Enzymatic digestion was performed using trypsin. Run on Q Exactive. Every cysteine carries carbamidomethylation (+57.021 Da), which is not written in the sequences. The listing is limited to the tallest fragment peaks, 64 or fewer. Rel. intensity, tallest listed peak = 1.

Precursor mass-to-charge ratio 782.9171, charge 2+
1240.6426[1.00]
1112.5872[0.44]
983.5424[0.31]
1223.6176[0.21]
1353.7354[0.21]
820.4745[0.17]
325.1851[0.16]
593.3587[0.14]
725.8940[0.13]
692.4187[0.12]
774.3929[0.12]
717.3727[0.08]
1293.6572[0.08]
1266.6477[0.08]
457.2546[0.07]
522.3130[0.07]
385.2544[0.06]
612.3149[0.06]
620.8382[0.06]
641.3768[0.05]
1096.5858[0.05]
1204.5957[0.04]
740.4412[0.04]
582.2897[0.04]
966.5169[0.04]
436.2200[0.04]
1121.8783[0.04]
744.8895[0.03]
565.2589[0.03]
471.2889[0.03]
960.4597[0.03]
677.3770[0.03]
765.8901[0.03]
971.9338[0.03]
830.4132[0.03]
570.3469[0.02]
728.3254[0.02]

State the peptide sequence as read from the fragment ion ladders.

The neutral mass is 1563.820 Da for the 2+ precursor at m/z 782.9171.

For the y series, read from the C-terminus and start from water plus a proton (19.018):
y? 385.2544: +366.2366 = a stretch of undetermined residues
y? 522.3130: +137.0586 = H
y? 593.3587: +71.0457 = A
y? 692.4187: +99.0600 = V
y? 820.4745: +128.0558 = Q
y? 983.5424: +163.0679 = Y
y? 1112.5872: +129.0448 = E
y? 1240.6426: +128.0554 = Q
y? 1353.7354: +113.0928 = L/I
Step from the last y ion to MH+: 211.09 = a gap that could be N + P

b series from the N-terminal end, starting value H+ (1.007):
b? 325.1851: +324.1778 = a stretch of undetermined residues
b? 582.2897: +257.1046 = a gap that could be A + W, or E + Q
b? 1293.6572: +711.3675 = a stretch of undetermined residues
Remaining mass between the last b ion and MH+ - H2O: 253.16 = a gap that could be P + R

The complement of y 385.2544 lies 113.08 from b 1293.6572: L/I

What the steps support is (211.09 Da)LQEYQVAHL(253.16 Da); they leave the rest open. Leu and Ile weigh the same, so both are written L.

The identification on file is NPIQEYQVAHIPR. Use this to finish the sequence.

211.09 Da is NP, whose residues add up to 211.096.
253.16 Da is PR, whose residues add up to 253.154.
The peptide's calculated mass is 1563.816 Da.

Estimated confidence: firm
Interpreted peaks: 325.1851 is b3, 385.2544 is y3, 436.2200 is b4-NH3, 522.3130 is y4, 565.2589 is b5-NH3, 582.2897 is b5, 593.3587 is y5, 612.3149 is y10-NH3^2, 677.3770 is y11^2, 692.4187 is y6, 717.3727 is y12-NH3^2, 725.8940 is y12^2, 728.3254 is b6-NH3, 774.3929 is p-NH3^2, 820.4745 is y7, 966.5169 is y8-NH3, 983.5424 is y8, 1112.5872 is y9, 1223.6176 is y10-NH3, 1240.6426 is y10, 1293.6572 is b11, 1353.7354 is y11